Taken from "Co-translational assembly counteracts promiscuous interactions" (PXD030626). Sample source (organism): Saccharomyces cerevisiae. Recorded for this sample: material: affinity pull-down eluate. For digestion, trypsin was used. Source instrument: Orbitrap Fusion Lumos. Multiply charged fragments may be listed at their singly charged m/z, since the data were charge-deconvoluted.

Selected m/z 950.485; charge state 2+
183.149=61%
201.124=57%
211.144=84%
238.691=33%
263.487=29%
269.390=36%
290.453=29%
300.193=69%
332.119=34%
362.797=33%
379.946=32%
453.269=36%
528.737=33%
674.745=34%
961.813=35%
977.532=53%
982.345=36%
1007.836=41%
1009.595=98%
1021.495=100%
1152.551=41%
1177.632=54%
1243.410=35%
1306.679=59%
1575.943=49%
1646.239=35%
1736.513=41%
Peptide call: SLVMYESLDSTTDVIVK, probability 0.90
Theoretical neutral mass: 1898.9547 Da | Matched intensity: 19% | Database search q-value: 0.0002 | Protein match: Nucleoporin NUP82 (NUP82, P40368) | Protein positions: 230-246 | Organism: Saccharomyces cerevisiae | Neutral mass: 1898.955 Da
Matched peaks: 1177.63 [y11]; 1306.68 [y12]; 201.12 [b2]; 300.19 [b3]